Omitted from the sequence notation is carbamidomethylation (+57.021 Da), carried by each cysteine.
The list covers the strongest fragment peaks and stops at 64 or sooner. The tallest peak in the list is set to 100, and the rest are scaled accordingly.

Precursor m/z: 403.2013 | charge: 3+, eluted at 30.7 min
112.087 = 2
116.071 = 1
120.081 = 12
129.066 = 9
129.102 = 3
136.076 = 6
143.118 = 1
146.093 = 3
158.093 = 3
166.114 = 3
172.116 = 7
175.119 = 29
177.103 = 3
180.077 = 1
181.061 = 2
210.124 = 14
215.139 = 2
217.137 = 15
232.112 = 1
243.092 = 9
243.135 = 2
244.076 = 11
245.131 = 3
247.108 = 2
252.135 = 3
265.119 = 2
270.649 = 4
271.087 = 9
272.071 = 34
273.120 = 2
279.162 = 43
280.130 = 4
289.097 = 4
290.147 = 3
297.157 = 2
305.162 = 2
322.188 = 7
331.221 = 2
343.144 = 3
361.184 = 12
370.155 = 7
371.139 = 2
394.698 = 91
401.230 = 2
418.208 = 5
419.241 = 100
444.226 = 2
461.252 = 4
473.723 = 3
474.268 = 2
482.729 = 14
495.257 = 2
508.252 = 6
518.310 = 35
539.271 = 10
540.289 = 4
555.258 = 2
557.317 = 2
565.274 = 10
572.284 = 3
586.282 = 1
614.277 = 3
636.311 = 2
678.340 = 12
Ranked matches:
* KWEQAGFADR (prob. 0.90)
Mods: none
Molecular formula: C54H78N16O16
Mass error: +3.2 ppm
Residues whose order the peaks leave open: K1-W2
Fragment ions:
112.087 = 2 (imm R-NH3)
116.071 = 1 (none)
120.081 = 12 (imm F)
129.066 = 9 (none)
129.102 = 3 (none)
136.076 = 6 (none)
143.118 = 1 (none)
146.093 = 3 (none)
158.093 = 3 (b2++)
166.114 = 3 (none)
172.116 = 7 (none)
175.119 = 29 (y1+)
177.103 = 3 (none)
180.077 = 1 (none)
181.061 = 2 (none)
210.124 = 14 (none)
215.139 = 2 (none)
217.137 = 15 (none)
232.112 = 1 (none)
243.092 = 9 (none)
243.135 = 2 (none)
244.076 = 11 (none)
245.131 = 3 (none)
247.108 = 2 (none)
252.135 = 3 (none)
265.119 = 2 (none)
270.649 = 4 (none)
271.087 = 9 (none)
272.071 = 34 (none)
273.120 = 2 (y2-NH3+)
279.162 = 43 (none)
280.130 = 4 (none)
289.097 = 4 (none)
290.147 = 3 (y2+)
297.157 = 2 (none)
305.162 = 2 (none)
322.188 = 7 (none)
331.221 = 2 (none)
343.144 = 3 (none)
361.184 = 12 (y3+)
370.155 = 7 (none)
371.139 = 2 (none)
394.698 = 91 (none)
401.230 = 2 (none)
418.208 = 5 (none)
419.241 = 100 (none)
444.226 = 2 (b3+)
461.252 = 4 (none)
473.723 = 3 (none)
474.268 = 2 (none)
482.729 = 14 (none)
495.257 = 2 (none)
508.252 = 6 (y4+)
518.310 = 35 (none)
539.271 = 10 (none)
540.289 = 4 (none)
555.258 = 2 (b4-NH3+)
557.317 = 2 (none)
565.274 = 10 (y5+)
572.284 = 3 (b4+)
586.282 = 1 (none)
614.277 = 3 (none)
636.311 = 2 (y6+)
678.340 = 12 (none)

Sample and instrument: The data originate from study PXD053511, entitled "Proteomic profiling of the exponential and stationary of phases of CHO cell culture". The sample under study is from Cricetulus griseus. Conditions of this sample: strain: CHO-K1GS (non-antibody producing); material: cell pellet; medium: CD FortiCHO with 4 mM L-glutamine; treatment: cycloheximide before harvest; dose: 100 µg/ml for 5 min; time: 96 h (exponential phase). The proteins had been digested by trypsin. Acquisition: HCD on Orbitrap Eclipse.